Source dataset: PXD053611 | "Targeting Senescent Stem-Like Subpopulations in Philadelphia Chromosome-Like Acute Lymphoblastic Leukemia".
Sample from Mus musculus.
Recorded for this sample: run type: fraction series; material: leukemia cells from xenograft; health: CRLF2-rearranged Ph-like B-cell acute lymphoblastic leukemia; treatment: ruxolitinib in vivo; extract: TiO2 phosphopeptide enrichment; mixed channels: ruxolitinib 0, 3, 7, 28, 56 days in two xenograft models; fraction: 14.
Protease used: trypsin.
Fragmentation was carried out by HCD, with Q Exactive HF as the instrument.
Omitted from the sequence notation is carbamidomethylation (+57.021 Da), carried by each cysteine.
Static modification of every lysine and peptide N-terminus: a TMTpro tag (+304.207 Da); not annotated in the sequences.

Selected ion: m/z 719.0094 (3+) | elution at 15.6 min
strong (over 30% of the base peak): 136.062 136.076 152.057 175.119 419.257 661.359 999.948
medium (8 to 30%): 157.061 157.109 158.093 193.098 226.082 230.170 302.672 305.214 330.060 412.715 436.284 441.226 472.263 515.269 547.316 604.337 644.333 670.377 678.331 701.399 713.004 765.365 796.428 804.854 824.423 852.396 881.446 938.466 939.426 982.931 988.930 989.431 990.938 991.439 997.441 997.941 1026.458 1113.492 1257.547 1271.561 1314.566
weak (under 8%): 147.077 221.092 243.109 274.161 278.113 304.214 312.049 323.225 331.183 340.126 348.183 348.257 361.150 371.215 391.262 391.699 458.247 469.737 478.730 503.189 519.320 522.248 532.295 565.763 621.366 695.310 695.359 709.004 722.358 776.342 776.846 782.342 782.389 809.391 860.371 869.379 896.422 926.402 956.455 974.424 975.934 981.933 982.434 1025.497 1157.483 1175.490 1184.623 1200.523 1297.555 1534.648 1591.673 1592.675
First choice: NQGGYGGSSSSSSYGSGRR, secure
Modified residues: only the fixed ones; Calculated mass: 2154.0011 Da; Error: +2.5 ppm; Matched intensity: 58%; Cleavages seen: 14 of 18; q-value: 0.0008; Measured neutral mass: 2154.006 Da
Interpreted peaks:
- 175.12: y1
- 532.30: y5
- 695.36: y6
- 348.18: y6++
- 782.39: y7
- 391.70: y7++
- 956.46: y9
- 478.73: y9++
- 522.25: y10++
- 565.76: y11++
- 776.34: y16++
- 804.85: y17++
- 419.26: b1
- 547.32: b2
- 604.34: b3
- 661.36: b4
- 824.42: b5
- 881.45: b6
- 938.47: b7
- 1025.50: b8
- 157.11: y1-H2O
- 158.09: y1-NH3
- 371.22: y3-NH3
- 458.25: y4-NH3
- 515.27: y5-NH3
- 678.33: y6-NH3
- 765.37: y7-NH3
- 852.40: y8-NH3
- 939.43: y9-NH3
- 1026.46: y10-NH3
- 1113.49: y11-NH3
- 1200.52: y12-NH3
- 1257.55: y13-NH3
- 1314.57: y14-NH3
- 1534.65: y16-NH3
- 1591.67: y17-NH3
- 860.37: y18-NH3++
- 644.33: b4-NH3
- 982.43: b18-NH3++
- 391.26: a1
- 519.32: a2
- 796.43: a5
- 713.00: p-H2O+++
- 193.10: internal GY-CO
- 221.09: internal GY
- 243.11: internal QGG
- 278.11: internal GGY
- 136.08: Y immonium
- 305.21: whole tag
- 776.85: y16++ isotope
- 982.93: b18-NH3++ isotope
- 1592.68: y17-NH3 isotope